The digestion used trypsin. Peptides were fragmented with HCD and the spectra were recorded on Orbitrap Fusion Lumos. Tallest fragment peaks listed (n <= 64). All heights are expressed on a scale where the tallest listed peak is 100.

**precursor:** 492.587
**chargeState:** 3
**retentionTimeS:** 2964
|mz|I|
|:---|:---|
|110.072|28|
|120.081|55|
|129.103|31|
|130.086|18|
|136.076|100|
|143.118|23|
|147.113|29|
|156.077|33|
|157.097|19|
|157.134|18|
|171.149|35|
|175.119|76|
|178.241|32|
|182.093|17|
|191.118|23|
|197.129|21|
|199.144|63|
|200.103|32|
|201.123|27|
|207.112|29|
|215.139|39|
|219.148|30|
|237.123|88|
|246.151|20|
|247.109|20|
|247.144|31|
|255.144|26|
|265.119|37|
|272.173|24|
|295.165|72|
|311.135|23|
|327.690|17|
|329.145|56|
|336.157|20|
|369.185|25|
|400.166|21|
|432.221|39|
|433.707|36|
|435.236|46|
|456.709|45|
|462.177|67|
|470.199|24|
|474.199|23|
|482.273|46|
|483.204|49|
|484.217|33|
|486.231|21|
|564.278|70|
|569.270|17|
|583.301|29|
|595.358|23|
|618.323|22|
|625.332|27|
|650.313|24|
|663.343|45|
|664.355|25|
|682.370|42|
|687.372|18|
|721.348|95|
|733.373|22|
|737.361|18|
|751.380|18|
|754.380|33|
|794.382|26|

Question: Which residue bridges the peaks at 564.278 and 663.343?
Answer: The two peaks differ by 99.065; this matches valine (V), residue mass 99.068.

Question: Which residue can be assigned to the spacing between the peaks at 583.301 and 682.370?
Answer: The separation is 99.069, consistent with valine (V) at residue mass 99.068.

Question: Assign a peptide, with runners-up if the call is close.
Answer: AFQHVVMVEYPR
Reliability: 99%

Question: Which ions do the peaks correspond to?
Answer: y1 (175.119), y2 (272.173), y3 (435.236), y4 (564.278), y5 (663.343), y6 (794.382), b5 (583.301), b6 (682.370), y2-NH3 (255.144), b6-H2O (664.355), a2 (191.118), Imm-H (110.072), Imm-F (120.081), Imm-Y (136.076)
Apparently also in the isolation window: RPDIIQESSYLR (3+, m/z 492.93): b3 (369.185), b4 (482.273), b5 (595.358), y5 (625.332)